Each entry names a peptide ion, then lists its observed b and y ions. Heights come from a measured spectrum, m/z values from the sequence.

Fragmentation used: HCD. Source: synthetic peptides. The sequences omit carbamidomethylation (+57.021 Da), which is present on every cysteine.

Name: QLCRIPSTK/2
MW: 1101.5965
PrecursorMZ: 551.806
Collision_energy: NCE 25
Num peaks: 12
147.113 64 y1
242.150 14 b2
248.160 34 y2
431.234 9 y7++
432.245 100 y4
478.753 8 b8++
487.776 14 y8++
671.366 83 b5
855.451 12 b7
861.461 55 y7
956.498 63 b8
974.545 26 y8

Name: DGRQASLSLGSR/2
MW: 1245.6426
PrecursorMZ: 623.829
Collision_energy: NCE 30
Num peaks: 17
175.119 5 y1
319.172 2 y3
329.157 5 b3
432.257 2 y4
457.215 1 b4
519.289 3 y5
537.804 1 y10++
566.315 100 y11++
632.373 2 y6
719.405 6 y7
728.369 2 b7
790.442 5 y8
815.401 3 b8
918.500 8 y9
928.485 3 b9
985.506 2 b10
1072.538 3 b11

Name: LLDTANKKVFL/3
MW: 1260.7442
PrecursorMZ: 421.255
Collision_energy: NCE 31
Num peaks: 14
132.102 36 y1
227.175 13 b2
279.170 100 y2
374.739 16 y6++
410.258 22 y7++
460.782 60 y8++
506.334 24 y4
518.295 90 y9++
574.837 49 y10++
634.429 21 y5
748.472 25 y6
819.509 24 y7
920.556 11 y8
1035.583 16 y9

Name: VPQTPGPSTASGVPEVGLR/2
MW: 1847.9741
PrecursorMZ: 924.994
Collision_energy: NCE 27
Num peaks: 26
175.119 6 y1
197.128 7 b2
325.187 11 b3
345.224 6 y3
426.235 47 b4
444.293 9 y4
580.309 3 b6
635.344 3 y13++
670.388 37 y6
712.381 84 y15++
762.904 24 y16++
826.478 6 y8
826.934 4 y17++
875.460 32 y18++
913.510 10 y9
936.479 3 b10
984.547 6 y10
1080.532 6 b12
1085.595 6 y11
1179.600 13 b13
1269.680 11 y13
1326.701 12 y14
1405.696 3 b15
1423.754 100 y15
1524.802 10 y16
1652.860 6 y17

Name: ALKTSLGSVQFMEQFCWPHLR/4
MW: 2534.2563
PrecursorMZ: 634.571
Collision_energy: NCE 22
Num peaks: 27
175.119 7 y1
185.128 7 b2
379.724 7 b8++
429.258 14 b9++
434.716 4 y6++
468.550 7 y10+++
493.287 21 b10++
508.250 11 y7++
517.573 18 y11+++
522.315 21 y4
560.259 18 y12+++
566.822 14 b11++
572.279 11 y8++
593.282 7 y13+++
614.387 7 b6
636.801 39 y9++
671.409 7 b7
702.321 57 y10++
708.394 7 y5
758.441 36 b8
775.855 100 y11++
784.386 7 y19+++
839.885 61 y12++
857.509 18 b9
868.425 7 y6
985.568 14 b10
1015.493 4 y7

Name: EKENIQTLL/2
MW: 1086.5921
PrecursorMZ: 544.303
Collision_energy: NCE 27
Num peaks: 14
132.102 67 y1
245.186 53 y2
258.145 6 b2
346.234 12 y3
371.690 7 b6++
387.187 7 b3
422.214 35 b7++
474.292 17 y4
478.756 6 b8++
501.230 6 b4
614.314 19 b5
742.373 32 b6
843.421 100 b7
956.505 44 b8

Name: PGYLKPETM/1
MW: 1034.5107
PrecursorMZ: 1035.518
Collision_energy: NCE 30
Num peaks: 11
155.081 13 b2
251.106 4 y2
318.145 100 b3
431.229 48 b4
477.201 13 y4
559.324 37 b5
605.296 16 y5
656.377 4 b6
718.380 2 y6
785.419 5 b7
886.467 5 b8

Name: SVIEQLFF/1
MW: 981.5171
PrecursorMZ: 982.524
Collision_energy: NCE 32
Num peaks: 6
187.108 97 b2
300.192 100 b3
313.155 29 y2
429.234 74 b4
557.293 72 b5
670.377 51 b6

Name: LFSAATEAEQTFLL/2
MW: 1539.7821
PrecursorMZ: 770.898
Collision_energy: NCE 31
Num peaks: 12
132.102 9 y1
245.186 100 y2
261.160 56 b2
348.192 16 b3
419.229 10 b4
490.266 27 b5
591.314 19 b6
720.356 24 b7
791.393 14 b8
920.436 24 b9
1048.495 23 b10
1149.542 27 b11

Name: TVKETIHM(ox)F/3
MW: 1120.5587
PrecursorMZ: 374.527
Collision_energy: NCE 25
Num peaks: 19
166.086 29 y1
201.123 26 b2
229.634 4 b4++
280.158 4 b5++
313.122 30 y2
329.218 5 b3
405.229 62 b7++
450.181 63 y3
458.261 8 b4
461.229 100 y7++
478.747 73 b8++
510.763 68 y8++
559.309 24 b5
563.265 18 y4
664.312 21 y5
672.393 14 b6
793.355 42 y6
809.452 5 b7
921.450 5 y7